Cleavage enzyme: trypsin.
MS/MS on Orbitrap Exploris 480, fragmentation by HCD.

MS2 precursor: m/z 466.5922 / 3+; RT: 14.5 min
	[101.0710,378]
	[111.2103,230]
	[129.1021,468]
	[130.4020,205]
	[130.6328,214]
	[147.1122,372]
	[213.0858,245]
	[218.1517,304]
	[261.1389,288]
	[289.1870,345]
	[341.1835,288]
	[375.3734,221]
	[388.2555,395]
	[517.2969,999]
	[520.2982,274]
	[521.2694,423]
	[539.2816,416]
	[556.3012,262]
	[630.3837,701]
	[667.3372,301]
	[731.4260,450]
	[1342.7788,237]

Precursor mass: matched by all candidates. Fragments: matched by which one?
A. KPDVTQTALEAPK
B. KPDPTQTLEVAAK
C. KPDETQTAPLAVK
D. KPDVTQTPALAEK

Choice B, KPDPTQTLEVAAK. Ion types: b and y; matched: 2 for A, 10 for B, 2 for C and 2 for D.

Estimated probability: 0.99
Ion assignments: 147.1122: y1, 218.1517: y2, 289.1870: y3, 388.2555: y4, 517.2969: y5, 630.3837: y6, 731.4260: y7, 341.1835: b3, 539.2816: b5, 667.3372: b6, 129.1021: y1-H2O, 520.2982: y10-H2O 2+, 521.2694: b5-H2O, 261.1389: b5-H2O 2+, 213.0858: int. PD, 101.0710: imm. Q